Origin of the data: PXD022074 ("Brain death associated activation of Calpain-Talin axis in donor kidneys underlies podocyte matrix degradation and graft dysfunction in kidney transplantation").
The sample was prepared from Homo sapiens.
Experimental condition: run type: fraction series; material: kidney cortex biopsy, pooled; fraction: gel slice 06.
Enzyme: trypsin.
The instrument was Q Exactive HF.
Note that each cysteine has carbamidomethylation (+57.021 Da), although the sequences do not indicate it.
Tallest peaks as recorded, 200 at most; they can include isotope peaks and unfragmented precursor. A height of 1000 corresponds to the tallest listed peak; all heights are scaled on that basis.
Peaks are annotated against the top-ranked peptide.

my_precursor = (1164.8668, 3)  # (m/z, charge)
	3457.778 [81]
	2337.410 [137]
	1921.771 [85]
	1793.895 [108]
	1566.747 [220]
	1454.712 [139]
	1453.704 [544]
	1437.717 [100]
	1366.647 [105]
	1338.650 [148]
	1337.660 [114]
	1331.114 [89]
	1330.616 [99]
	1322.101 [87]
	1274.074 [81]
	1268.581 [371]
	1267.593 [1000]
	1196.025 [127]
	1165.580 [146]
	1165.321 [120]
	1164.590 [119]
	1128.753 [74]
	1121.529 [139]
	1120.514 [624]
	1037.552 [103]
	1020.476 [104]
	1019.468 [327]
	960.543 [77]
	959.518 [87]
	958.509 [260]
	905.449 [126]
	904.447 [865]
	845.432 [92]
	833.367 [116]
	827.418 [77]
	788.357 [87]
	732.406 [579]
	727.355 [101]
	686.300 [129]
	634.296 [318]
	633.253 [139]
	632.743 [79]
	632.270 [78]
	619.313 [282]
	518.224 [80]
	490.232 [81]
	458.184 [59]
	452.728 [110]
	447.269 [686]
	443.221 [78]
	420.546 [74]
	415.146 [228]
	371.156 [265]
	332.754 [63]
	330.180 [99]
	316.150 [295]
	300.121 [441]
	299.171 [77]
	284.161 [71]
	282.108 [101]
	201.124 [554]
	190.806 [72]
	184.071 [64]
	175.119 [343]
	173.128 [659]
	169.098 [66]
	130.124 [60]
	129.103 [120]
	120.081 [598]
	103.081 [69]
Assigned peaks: [(120.081, "Imm-F"), (173.128, "a2+"), (175.119, "y1+"), (201.124, "b2+"), (282.108, "internal-DPS-H2O"), (300.121, "internal-DPS"), (316.150, "b3+"), (371.156, "internal-PSDA"), (415.146, "internal-DPSD"), (447.269, "y4+"), (452.728, "y9++"), (518.224, "internal-PSDAF"), (619.313, "y6+"), (632.270, "internal-PSDAFN"), (634.296, "y12++"), (686.300, "b7+"), (727.355, "y14++"), (732.406, "y7+"), (833.367, "b8+"), (904.447, "y9+"), (905.449, "y9+ M+1"), (1019.468, "y10+"), (1020.476, "y10+ M+1"), (1120.514, "y11+"), (1267.593, "y12+"), (1322.101, "y25-NH3++"), (1330.616, "y25++"), (1331.114, "y25++ M+1"), (1366.647, "y13+"), (1453.704, "y14+"), (1454.712, "y14+ M+1"), (1566.747, "y15+")]
Assignment: SLDPSDAFNGVDCNSLSFLSVFTDGDLGDSGKR
Match probability: 90%
Explained intensity: 72%
Precursor neutral mass: 3491.579 Da
Residues the ladder does not order: S1-L2, P4-A7, N9-F18, G25-D26, G28-D29, S30-K32